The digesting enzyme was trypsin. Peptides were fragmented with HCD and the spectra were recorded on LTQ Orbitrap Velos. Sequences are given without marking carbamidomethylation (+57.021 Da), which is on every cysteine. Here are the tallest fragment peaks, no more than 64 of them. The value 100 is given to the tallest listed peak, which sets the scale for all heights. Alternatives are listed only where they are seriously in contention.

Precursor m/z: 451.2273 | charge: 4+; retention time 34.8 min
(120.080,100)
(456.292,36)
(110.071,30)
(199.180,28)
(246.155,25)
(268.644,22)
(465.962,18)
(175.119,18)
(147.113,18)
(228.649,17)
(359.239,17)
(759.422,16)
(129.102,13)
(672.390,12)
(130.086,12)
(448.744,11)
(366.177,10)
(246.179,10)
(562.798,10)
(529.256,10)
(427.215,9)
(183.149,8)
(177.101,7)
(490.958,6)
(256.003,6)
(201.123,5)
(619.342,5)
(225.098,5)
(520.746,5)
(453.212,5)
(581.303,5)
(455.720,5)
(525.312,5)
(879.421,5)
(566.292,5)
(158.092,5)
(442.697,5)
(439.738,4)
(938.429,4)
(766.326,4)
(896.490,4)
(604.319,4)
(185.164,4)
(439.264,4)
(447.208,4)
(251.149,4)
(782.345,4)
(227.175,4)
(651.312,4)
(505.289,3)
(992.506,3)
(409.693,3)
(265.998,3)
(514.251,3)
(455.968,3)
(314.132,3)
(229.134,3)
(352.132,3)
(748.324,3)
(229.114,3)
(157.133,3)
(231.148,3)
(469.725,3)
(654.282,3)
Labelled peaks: none
ID: unassigned
Precursor neutral mass: 1800.880 Da